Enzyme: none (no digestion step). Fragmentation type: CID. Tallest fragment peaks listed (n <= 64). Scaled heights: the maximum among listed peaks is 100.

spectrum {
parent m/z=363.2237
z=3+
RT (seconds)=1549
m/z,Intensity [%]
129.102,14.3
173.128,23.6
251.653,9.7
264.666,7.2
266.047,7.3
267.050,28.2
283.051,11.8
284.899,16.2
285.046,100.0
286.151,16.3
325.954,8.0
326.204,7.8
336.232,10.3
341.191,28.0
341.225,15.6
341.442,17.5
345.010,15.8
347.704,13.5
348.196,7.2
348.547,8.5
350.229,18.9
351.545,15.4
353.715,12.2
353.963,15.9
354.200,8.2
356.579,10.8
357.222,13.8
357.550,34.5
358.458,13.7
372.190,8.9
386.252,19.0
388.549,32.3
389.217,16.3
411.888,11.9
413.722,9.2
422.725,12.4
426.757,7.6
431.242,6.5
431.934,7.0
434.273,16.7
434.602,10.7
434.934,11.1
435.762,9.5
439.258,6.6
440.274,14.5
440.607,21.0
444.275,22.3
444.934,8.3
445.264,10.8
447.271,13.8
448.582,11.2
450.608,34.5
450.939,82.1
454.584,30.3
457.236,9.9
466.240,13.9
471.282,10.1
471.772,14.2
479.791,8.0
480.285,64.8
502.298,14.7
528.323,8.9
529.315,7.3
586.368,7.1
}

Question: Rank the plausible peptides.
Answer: SIRTKLQNK (high, 99%)

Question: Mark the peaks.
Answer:
y1-H2O: 129.102
a2: 173.128
y4++: 251.653
b6-H2O++: 341.225
b6++: 350.229
b3: 357.222
precursor-NH3+++: 357.550
y3-NH3: 372.190
y3: 389.217
y7-NH3++: 435.762
y7++: 444.275
b8++: 471.282
y4: 502.298
b5: 586.368